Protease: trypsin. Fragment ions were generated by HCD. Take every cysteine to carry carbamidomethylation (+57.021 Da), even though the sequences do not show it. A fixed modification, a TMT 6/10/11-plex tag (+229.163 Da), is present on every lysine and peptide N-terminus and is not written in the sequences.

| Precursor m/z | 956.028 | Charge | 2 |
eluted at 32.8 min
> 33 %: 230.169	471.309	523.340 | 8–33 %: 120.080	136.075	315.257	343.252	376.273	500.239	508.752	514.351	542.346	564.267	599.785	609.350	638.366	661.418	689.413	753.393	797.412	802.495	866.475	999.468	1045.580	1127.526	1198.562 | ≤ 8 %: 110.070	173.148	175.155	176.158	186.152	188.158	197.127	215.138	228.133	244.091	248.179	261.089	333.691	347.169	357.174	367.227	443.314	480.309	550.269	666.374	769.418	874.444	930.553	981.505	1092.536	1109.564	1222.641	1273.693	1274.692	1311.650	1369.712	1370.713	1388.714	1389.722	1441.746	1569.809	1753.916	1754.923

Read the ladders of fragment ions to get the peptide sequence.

The precursor ion (m/z 956.028, charge 2+) has a neutral mass of 1910.041 Da.

The y ladder begins at 19.018 (water plus a proton) and is read from the C-terminus:
y1 376.273: +357.255 = K(+229.16)
y2 523.340: +147.067 = F
y3 638.366: +115.026 = D
y4 753.393: +115.027 = D
y5 866.475: +113.082 = L/I
y6 981.505: +115.030 = D
y7 1109.564: +128.059 = Q
y8 1222.641: +113.077 = L/I
y9 1369.712: +147.071 = F
Subtract the last y ion from the whole peptide (MH+): 541.34 = an unassigned stretch

In the b series, reading runs from the N-terminus and begins at a proton (1.007):
b1 343.252: +342.245 = L/I with the terminal +229.16
b2 471.309: +128.057 = Q
b3 542.346: +71.037 = A
b4 689.413: +147.067 = F
b5 802.495: +113.082 = L/I
b6 930.553: +128.058 = Q
b7 1045.580: +115.027 = D
b9 1273.693: +228.113 = a gap that could be D + L/I, or E + V, or M + P
b10 1388.714: +115.021 = D
Between the last b ion and the whole peptide (MH+ - H2O): 504.32 = a gap that could be F + K(+229.16)

It matches LQAFLQDLDDFK, which is 1910.056 Da by calculation. The mass differences alone cannot distinguish L from I.

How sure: 99%
Peaks accounted for:
376.273,y1 +K
523.340,y2 +F
638.366,y3 +D
753.393,y4 +D
866.475,y5 +L
981.505,y6 +D
1109.564,y7 +Q
1222.641,y8 +L
1369.712,y9 +F
343.252,b1 +L
471.309,b2 +Q
542.346,b3 +A
689.413,b4 +F
802.495,b5 +L
930.553,b6 +Q
1045.580,b7 +D
1273.693,b9 +LD
1388.714,b10 +D
1092.536,y7-NH3
1370.713,b10-H2O
315.257,a1
443.314,a2
514.351,a3
661.418,a4
244.091,internal QD
347.169,internal QAF
357.174,internal LQD
120.080,immonium F
230.169,intact tag
1274.692,b9 13C
1389.722,b10 13C